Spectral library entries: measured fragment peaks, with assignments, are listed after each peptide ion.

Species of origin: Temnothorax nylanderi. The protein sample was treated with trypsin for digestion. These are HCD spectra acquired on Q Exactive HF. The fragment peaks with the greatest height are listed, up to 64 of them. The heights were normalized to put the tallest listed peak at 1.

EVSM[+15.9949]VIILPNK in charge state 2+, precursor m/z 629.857
• 136.076 — 0.09
• 143.118 — 0.07
• 147.113 — 0.12 [y1]
• 154.050 — 0.09
• 156.103 — 0.05
• 160.043 — 0.06
• 171.077 — 0.04
• 175.120 — 0.12
• 178.054 — 0.26
• 183.113 — 0.19
• 187.072 — 0.06
• 199.181 — 0.04 [internal II-CO]
• 201.124 — 0.49 [a2]
• 210.027 — 0.10
• 211.108 — 0.07 [b2-H2O]
• 212.103 — 0.19 [internal PN]
• 217.063 — 0.05 [internal SM[+15.9949]-H2O]
• 219.115 — 0.05
• 227.175 — 0.06 [internal II]
• 228.274 — 0.10
• 229.119 — 0.10 [b2]
• 235.076 — 0.27 [internal SM[+15.9949]]
• 244.130 — 0.05 [y2-NH3]
• 247.091 — 0.05
• 261.155 — 0.11 [y2]
• 270.182 — 0.08
• 275.087 — 0.12
• 298.140 — 0.08 [b3-H2O]
• 323.173 — 0.04
• 326.246 — 0.09 [internal VII]
• 334.143 — 0.15 [internal VSM[+15.9949]]
• 335.169 — 0.07
• 340.199 — 0.07 [y3-H2O]
• 341.181 — 0.11 [y3-NH3]
• 358.209 — 1.00 [y3]
• 427.165 — 0.16
• 445.176 — 0.19 [b4-H2O]
• 447.229 — 0.11 [internal SM[+15.9949]VI]
• 452.246 — 0.04
• 463.185 — 0.05 [b4]
• 471.292 — 0.31 [y4]
• 516.248 — 0.08
• 544.240 — 0.11 [b5-H2O]
• 560.313 — 0.07
• 562.254 — 0.04 [b5]
• 584.376 — 0.17 [y5]
• 657.337 — 0.04
• 673.407 — 0.05
• 697.459 — 0.23 [y6]
• 700.410 — 0.05
• 742.386 — 0.09
• 771.451 — 0.08
• 796.527 — 0.21 [y7]
• 872.491 — 0.12
• 874.425 — 0.07
• 875.433 — 0.15
• 889.484 — 0.05
• 966.593 — 0.06 [y9-CH4SO]
• 985.581 — 0.05
• 987.522 — 0.06
• 988.533 — 0.12
• 989.522 — 0.05
• 1030.598 — 0.06 [y9]
• 1158.614 — 0.04
How sure: near certain

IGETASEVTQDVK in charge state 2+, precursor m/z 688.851
• 144.048 — 0.03
• 145.098 — 0.02
• 147.113 — 0.06 [y1]
• 160.043 — 0.14
• 161.027 — 0.02
• 171.113 — 0.08 [b2]
• 173.671 — 0.02
• 176.020 — 0.06
• 178.054 — 1.00
• 180.050 — 0.09
• 192.016 — 0.02
• 210.025 — 0.35
• 212.021 — 0.05
• 219.016 — 0.03
• 225.100 — 0.07
• 228.268 — 0.09
• 239.114 — 0.03
• 244.166 — 0.11
• 246.183 — 0.03 [y2]
• 260.042 — 0.05
• 262.056 — 0.04
• 270.108 — 0.04 [internal GET-H2O]
• 288.120 — 0.05 [internal GET]
• 288.206 — 0.04
• 300.159 — 0.04 [b3]
• 313.150 — 0.02
• 324.170 — 0.05
• 341.147 — 0.04
• 345.137 — 0.03
• 359.158 — 0.04 [internal GETA]
• 430.048 — 0.10
• 489.264 — 0.03 [y4]
• 590.319 — 0.08 [y5]
• 773.380 — 0.03
• 818.429 — 0.03 [y7]
• 905.458 — 0.14 [y8]
• 976.499 — 0.09 [y9]
• 1077.545 — 0.07 [y10]
• 1137.543 — 0.04
• 1263.613 — 0.05 [y12]
How sure: near certain

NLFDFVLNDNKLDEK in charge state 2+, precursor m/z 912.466
• 175.119 — 0.09
• 177.102 — 1.00
• 178.054 — 0.13
• 183.114 — 0.07
• 200.140 — 0.45 [a2]
• 210.026 — 0.07
• 228.136 — 0.20 [b2]
• 228.266 — 0.61
• 232.108 — 0.28
• 258.148 — 0.09 [y2-H2O]
• 274.119 — 0.17
• 319.140 — 0.18
• 343.160 — 0.06 [internal LND]
• 375.204 — 0.12 [b3]
• 376.164 — 0.07
• 391.180 — 0.05 [y3]
• 428.157 — 0.07
• 471.257 — 0.06 [internal DNKL]
• 490.228 — 0.10 [b4]
• 592.268 — 0.05
• 601.350 — 0.07
• 746.407 — 0.09 [y6]
• 756.450 — 0.05
• 758.423 — 0.14
• 812.509 — 0.07
• 844.492 — 0.09
• 844.980 — 0.06
• 845.439 — 0.07
• 861.431 — 0.07 [y7]
• 927.024 — 0.08
• 927.529 — 0.13
• 932.488 — 0.21
• 959.524 — 0.07
• 975.484 — 0.11 [y8]
• 984.542 — 0.29
• 1016.541 — 0.15
• 1017.524 — 0.08
• 1041.092 — 0.10
• 1041.577 — 0.13
• 1042.099 — 0.10
• 1045.568 — 0.21
• 1073.593 — 0.09
• 1088.557 — 0.20 [y9]
• 1123.614 — 0.11
• 1150.650 — 0.05
• 1169.625 — 0.06 [y10-H2O]
• 1177.127 — 0.09
• 1177.647 — 0.15
• 1187.632 — 0.07 [y10]
• 1188.620 — 0.07
• 1201.673 — 0.25
• 1202.693 — 0.16
• 1209.634 — 0.08
• 1216.580 — 0.05
• 1217.638 — 0.07
• 1234.171 — 0.07
• 1251.842 — 0.06
• 1266.674 — 0.06
• 1314.767 — 0.06
• 1334.703 — 0.08 [y11]
• 1449.737 — 0.07 [y12]
• 1450.715 — 0.07
• 1510.881 — 0.07
• 1596.792 — 0.10 [y13]
How sure: near certain

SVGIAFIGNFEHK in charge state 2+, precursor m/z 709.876
• 147.114 — 0.16 [y1]
• 157.099 — 0.06 [internal VG]
• 159.113 — 0.96 [a2]
• 160.043 — 0.39
• 161.027 — 0.06
• 171.113 — 0.16 [internal GI]
• 173.130 — 0.09
• 175.119 — 0.10
• 176.021 — 0.25
• 178.054 — 1.00
• 187.043 — 0.08
• 187.108 — 0.55 [b2]
• 200.140 — 0.06
• 210.025 — 0.69
• 212.040 — 0.06
• 213.089 — 0.10
• 214.118 — 0.10
• 219.115 — 0.09 [internal AF]
• 221.030 — 0.06
• 228.255 — 0.23
• 228.285 — 0.12
• 242.151 — 0.18 [internal GIA]
• 243.110 — 0.08
• 244.129 — 0.95 [b3]
• 246.079 — 0.08
• 260.041 — 0.37
• 261.972 — 0.09
• 262.058 — 0.11
• 266.161 — 0.14 [y2-H2O]
• 278.053 — 0.27
• 284.170 — 0.32 [y2]
• 310.029 — 0.06
• 311.213 — 0.08
• 315.165 — 0.12
• 329.219 — 0.27 [a4]
• 339.203 — 0.09 [b4-H2O]
• 357.214 — 0.13 [b4]
• 389.216 — 0.12 [internal GIAF]
• 400.257 — 0.06
• 410.241 — 0.16 [b5-H2O]
• 413.220 — 0.11 [y3]
• 447.344 — 0.06
• 498.083 — 0.06
• 512.299 — 0.07
• 522.787 — 0.08
• 531.777 — 0.10 [y9²⁺]
• 560.283 — 0.14 [y4]
• 640.353 — 0.11
• 674.329 — 0.08 [y5]
• 698.320 — 0.07
• 713.346 — 0.09 [y6-H2O]
• 731.346 — 0.58 [y6]
• 753.437 — 0.08
• 844.433 — 0.48 [y7]
• 845.424 — 0.18
• 900.501 — 0.06
• 934.450 — 0.09
• 991.508 — 0.55 [y8]
• 1044.544 — 0.24
• 1062.537 — 0.87 [y9]
• 1064.484 — 0.06
• 1126.625 — 0.06
• 1232.644 — 0.24 [y11]
How sure: near certain